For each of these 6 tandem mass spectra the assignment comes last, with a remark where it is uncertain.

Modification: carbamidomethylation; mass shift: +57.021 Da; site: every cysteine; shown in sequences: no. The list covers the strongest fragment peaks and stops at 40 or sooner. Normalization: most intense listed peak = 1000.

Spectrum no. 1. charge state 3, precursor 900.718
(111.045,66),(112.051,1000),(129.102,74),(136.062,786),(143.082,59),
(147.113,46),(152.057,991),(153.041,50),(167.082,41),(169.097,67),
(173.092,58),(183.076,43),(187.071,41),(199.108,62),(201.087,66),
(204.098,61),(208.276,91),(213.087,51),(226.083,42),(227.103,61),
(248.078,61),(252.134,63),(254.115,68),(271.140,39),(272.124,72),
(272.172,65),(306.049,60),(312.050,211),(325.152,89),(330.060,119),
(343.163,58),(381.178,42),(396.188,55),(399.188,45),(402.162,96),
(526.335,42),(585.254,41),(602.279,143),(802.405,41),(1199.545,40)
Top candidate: VQDAEATETVSDADDTDS[Phospho]GNAPPGKK with an M+2 precursor
ID confidence: 0.20
Lower-ranked matches: VQDAEATETVSDADDT[Phospho]DSGNAPPGKK with an M+2 precursor (0.15); EAAAAAQAGTPTT[Phospho]SHSHQEINGSPDGN with an M+1 precursor (0.15); VQDAEATETVS[Phospho]DADDTDSGNAPPGKK with an M+2 precursor (0.10)
Neutral mass: 2699.132 Da (M+2 peak)
Ion assignments for the leading candidate:
ion	m/z
y1-H2O	129.102
y1	147.113
b3-H2O	325.152
b3	343.163
b4-H2O	396.188
y5	526.335

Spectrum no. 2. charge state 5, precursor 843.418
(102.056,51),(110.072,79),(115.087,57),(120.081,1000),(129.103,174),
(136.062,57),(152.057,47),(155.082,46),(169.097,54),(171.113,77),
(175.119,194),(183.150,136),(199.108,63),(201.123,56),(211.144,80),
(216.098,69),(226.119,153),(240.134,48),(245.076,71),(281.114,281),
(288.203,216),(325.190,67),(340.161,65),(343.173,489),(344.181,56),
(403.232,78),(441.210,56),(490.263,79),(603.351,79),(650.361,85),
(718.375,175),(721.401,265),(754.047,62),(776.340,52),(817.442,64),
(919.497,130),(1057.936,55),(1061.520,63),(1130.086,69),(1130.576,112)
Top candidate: RADPPIAPTPQNTPLNTAPISSHAQQPGVAS[Phospho]IKEEDLDR with an M+1 precursor
ID confidence: 0.20
Lower-ranked matches: RADPPIAPTPQNTPLN[Deamidated]TAPISSHAQQPGVAS[Phospho]IKEEDLDR (0.10); RADPPIAPTPQN[Deamidated]TPLNTAPISSHAQQPGVAS[Phospho]IKEEDLDR (0.10); RADPPIAPTPQNT[Phospho]PLNTAPISSHAQQPGVASIKEEDLDR with an M+1 precursor (0.05)
Neutral mass: 4212.054 Da (M+1 peak)
Ion assignments for the leading candidate:
ion	m/z
imm. E	102.056
imm. H	110.072
y1	175.119
internal PLN	325.190
internal PQN	340.161
b3	343.173
y3	403.232
internal TPQN	441.210
b6	650.361
b7	721.401
y6	776.340
b9	919.497
y21-H3PO4 2+	1130.086

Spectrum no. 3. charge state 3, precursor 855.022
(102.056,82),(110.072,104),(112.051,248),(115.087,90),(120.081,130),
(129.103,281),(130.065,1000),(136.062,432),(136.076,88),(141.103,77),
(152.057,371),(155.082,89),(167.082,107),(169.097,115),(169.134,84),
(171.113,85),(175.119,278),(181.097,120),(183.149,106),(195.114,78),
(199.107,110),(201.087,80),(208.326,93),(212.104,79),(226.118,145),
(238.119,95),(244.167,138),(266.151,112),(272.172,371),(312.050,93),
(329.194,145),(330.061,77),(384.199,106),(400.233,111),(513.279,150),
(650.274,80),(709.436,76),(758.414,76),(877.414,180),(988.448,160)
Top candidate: no reliable match
Neutral mass: 2562.044 Da

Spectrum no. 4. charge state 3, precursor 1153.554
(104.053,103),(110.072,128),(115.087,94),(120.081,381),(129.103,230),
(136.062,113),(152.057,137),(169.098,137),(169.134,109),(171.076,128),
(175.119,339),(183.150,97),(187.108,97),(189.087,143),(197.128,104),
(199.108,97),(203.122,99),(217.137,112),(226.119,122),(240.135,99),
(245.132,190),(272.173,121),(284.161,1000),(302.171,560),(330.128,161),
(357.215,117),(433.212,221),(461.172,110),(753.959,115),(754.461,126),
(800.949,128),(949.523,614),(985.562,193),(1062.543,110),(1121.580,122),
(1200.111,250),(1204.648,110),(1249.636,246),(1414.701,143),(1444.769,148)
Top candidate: STLMVDDVVSANCS[Phospho]PSLRPVVSPAMSGISMLR with an M+2 precursor
ID confidence: 0.75
Lower-ranked matches: STLMVDDVVS[Phospho]ANCSPSLRPVVSPAMSGISMLR with an M+2 precursor (0.15)
The peaks do not settle the modification site.
Neutral mass: 3457.640 Da (M+2 peak)
Ion assignments for the leading candidate:
ion	m/z
imm. M	104.053
internal PA	169.098
internal PV-CO	169.134
b2-H2O	171.076
y1	175.119
internal VS	187.108
b2	189.087
internal PV	197.128
internal LM-CO	217.137
internal LM	245.132
b3-H2O	284.161
b3	302.171
internal VDD	330.128
internal VVSA	357.215
b4	433.212
internal MVDD	461.172
y18 2+	949.523
y10	1062.543
y23-H3PO4 2+	1200.111
y24-H3PO4 2+	1249.636
y14	1444.769

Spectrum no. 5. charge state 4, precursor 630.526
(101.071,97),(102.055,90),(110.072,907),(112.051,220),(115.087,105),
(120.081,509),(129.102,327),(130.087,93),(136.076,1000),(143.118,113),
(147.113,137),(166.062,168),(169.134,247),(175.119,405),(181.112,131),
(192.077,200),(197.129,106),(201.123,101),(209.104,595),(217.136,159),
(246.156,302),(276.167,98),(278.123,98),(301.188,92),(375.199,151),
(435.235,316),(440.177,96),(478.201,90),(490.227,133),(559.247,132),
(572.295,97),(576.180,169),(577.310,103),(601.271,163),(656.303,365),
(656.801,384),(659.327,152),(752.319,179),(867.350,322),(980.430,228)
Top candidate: IMSGTPPVY[Phospho]YQSGSSSHSHPYR with an M+1 precursor
ID confidence: 0.30
Lower-ranked matches: IMSGTPPVYY[Phospho]QSGSSSHSHPYR with an M+1 precursor (0.25); IMSGT[Phospho]PPVYYQSGSSSHSHPYR with an M+1 precursor (0.15); IMS[Phospho]GTPPVYYQSGSSSHSHPYR with an M+1 precursor (0.10)
The peaks do not settle the modification site.
Neutral mass: 2518.075 Da (M+1 peak)
Ion assignments for the leading candidate:
ion	m/z
imm. Q	101.071
imm. H	110.072
imm. Y	136.076
y1	175.119
a2	217.136
y3	435.235
y4	572.295
y11 2+	601.271
y5	659.327

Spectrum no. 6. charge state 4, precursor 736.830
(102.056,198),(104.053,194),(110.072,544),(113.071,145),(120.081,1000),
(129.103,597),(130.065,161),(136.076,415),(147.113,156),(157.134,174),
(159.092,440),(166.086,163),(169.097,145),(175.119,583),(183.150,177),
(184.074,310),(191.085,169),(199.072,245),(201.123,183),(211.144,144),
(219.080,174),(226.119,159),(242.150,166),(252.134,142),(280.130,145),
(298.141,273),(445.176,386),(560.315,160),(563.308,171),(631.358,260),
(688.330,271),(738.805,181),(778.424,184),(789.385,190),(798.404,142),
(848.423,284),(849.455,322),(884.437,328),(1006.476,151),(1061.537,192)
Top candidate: ESVM[Oxidation]ALGMEWTNGRHS[Phospho]PDAFANLSAR with an M+1 precursor
ID confidence: 0.75
Lower-ranked matches: ESVMALGM[Oxidation]EWTNGRHS[Phospho]PDAFANLSAR with an M+1 precursor (0.10)
The peaks do not settle the modification site.
Neutral mass: 2943.291 Da (M+1 peak)
Ion assignments for the leading candidate:
ion	m/z
a1	102.056
imm. M	104.053
imm. H	110.072
imm. F	120.081
imm. W	159.092
y1	175.119
internal M[Oxidation]A-CO	191.085
b2-H2O	199.072
internal LS	201.123
internal M[Oxidation]A	219.080
internal ALG	242.150
b3-H2O	298.141
b4-H2O	445.176
y5	560.315
y6	631.358
y7	778.424
y16-H3PO4 2+	848.423
y8	849.455
y10	1061.537

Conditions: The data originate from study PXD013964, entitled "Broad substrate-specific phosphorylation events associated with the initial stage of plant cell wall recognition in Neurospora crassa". The material is from Neurospora crassa. The protease here was trypsin. Measurements were performed with Q Exactive as the instrument.